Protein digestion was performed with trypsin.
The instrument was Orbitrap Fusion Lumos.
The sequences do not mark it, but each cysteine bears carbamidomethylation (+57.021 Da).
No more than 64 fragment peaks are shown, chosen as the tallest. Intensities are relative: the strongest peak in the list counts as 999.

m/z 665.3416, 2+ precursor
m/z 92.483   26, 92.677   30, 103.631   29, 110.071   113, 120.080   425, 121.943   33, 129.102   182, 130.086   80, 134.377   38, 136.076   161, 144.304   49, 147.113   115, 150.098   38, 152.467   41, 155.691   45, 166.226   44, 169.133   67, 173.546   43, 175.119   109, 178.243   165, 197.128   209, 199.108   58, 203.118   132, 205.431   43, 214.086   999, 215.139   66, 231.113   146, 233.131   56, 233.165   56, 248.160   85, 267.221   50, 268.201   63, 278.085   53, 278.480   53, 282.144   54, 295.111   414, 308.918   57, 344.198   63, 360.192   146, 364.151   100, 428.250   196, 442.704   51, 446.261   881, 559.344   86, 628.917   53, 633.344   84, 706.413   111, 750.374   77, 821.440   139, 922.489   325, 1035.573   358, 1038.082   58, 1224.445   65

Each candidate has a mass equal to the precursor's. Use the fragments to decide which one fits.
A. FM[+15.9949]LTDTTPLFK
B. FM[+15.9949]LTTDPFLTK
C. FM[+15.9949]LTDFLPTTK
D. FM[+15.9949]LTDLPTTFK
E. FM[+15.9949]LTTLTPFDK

The answer is C. Matched b and y fragment ions: 6 for A, 6 for B, 9 for C, 6 for D and 5 for E.

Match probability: 99%
Ion assignments:
147.113: y_1
248.160: y_2
446.261: y_4
559.344: y_5
706.413: y_6
821.440: y_7
922.489: y_8
1035.573: y_9
295.111: b_2
129.102: y_1-H2O
130.086: y_1-NH3
428.250: y_4-H2O
231.113: b_2-CH4SO
344.198: b_3-CH4SO
633.344: parent-CH4SO²⁺
197.128: int. LT-H2O
199.108: int. PT
215.139: int. LT
364.151: int. TDF
120.080: imm(F)